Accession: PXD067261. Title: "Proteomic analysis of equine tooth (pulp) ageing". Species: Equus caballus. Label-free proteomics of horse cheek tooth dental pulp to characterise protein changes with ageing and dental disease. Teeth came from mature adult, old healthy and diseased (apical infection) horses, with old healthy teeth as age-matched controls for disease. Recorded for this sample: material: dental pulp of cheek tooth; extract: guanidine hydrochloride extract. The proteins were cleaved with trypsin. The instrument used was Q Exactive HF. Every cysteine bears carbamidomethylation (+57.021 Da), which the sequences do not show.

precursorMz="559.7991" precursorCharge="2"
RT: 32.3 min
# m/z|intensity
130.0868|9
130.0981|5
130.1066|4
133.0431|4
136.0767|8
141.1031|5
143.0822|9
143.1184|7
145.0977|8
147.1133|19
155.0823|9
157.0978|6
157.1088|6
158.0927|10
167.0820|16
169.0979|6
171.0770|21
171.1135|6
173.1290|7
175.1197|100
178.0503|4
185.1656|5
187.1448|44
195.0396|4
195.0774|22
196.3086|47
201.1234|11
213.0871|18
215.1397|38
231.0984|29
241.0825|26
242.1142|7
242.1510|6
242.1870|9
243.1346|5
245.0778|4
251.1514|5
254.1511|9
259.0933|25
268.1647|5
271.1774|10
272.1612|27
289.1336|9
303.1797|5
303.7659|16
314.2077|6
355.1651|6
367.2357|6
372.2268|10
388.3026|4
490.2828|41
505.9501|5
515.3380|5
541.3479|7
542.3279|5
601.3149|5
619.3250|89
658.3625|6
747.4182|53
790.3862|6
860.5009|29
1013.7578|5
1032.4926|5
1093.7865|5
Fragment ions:
* 175.1197 = y1
* 490.2828 = y4
* 619.3250 = y5
* 747.4182 = y6
* 860.5009 = y7
* 259.0933 = b2
* 157.1088 = y1-H2O
* 158.0927 = y1-NH3
* 289.1336 = y2-NH3
* 601.3149 = y5-H2O
* 241.0825 = b2-H2O
* 231.0984 = a2
* 215.1397 = int EL-CO
* 242.1870 = int LK
* 243.1346 = int EL
Candidates, best first:
  EELKEALMR (near certain)
Intensity explained: 50%
Cleavages seen: 5 of 8
Protein match: Lamin-B2 (LMNB2, A0A3Q2HU54)
Protein positions: 304-312
Protein's organism: Equus caballus
Precursor neutral mass: 1117.584 Da
Residues the ladder does not order: A6-M8